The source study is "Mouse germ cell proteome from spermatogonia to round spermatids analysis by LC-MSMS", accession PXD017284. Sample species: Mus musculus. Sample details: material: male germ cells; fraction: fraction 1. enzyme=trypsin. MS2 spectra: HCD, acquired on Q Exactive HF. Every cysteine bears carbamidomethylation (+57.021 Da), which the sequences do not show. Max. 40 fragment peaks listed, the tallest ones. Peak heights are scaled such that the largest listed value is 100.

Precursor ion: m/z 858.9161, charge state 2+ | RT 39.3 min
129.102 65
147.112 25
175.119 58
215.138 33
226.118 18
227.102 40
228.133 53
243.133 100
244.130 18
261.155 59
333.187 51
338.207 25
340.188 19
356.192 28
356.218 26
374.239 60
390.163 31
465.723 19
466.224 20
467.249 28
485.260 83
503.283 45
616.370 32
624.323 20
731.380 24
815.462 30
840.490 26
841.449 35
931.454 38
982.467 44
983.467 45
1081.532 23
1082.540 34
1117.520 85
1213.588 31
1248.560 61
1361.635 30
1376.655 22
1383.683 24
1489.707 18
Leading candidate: VQQLMGEAENSNLQR
Match confidence: 99%
Could also be: none close
Formula: C69H117N23O26S
Theoretical neutral mass: 1715.8261 Da
Error: -4.9 ppm
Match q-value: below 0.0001
Neutral mass: 1715.818 Da
Ions assigned:
175.119,y1
228.133,b2
356.192,b3
466.224,y8²⁺
731.380,y6
931.454,y8
1117.520,y10
1248.560,y11
1361.635,y12
1489.707,y13